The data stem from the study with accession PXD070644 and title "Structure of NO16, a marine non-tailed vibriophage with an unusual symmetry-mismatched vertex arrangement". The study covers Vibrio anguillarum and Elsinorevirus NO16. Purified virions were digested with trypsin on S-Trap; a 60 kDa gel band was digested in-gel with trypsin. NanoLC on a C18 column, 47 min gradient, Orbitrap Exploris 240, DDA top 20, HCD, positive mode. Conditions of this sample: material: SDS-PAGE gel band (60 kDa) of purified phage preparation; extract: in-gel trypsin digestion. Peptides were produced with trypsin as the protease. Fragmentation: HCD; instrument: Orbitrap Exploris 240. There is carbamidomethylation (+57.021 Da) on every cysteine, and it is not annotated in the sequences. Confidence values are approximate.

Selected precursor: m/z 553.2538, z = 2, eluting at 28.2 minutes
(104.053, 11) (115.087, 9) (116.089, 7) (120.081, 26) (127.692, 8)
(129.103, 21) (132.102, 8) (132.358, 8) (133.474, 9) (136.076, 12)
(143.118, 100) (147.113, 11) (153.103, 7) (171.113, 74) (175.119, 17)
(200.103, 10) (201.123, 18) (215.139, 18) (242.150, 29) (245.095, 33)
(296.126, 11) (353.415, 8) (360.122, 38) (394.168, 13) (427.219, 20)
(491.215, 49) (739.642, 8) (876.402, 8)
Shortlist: {"AVAAGMNPM[Oxidation]DL": 0.95}
Calculated mass: 1104.4944 Da
Matched intensity: 66%
Bond coverage: 5 of 10
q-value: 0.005
Measured neutral mass: 1104.493 Da
Specificity: one end was not made by the enzyme
Order not fixed by the main ion series: A1-V2, A4-N7, M9-D10
Peak labels: 104.053 is imm. M; 132.102 is y1; 143.118 is a2; 153.103 is b2-H2O; 171.113 is b2; 200.103 is int AAG; 242.150 is b3; 245.095 is int PM[Oxidation]; 360.122 is int PM[Oxidation]D; 394.168 is y3; 427.219 is y4-CH4SO; 491.215 is y4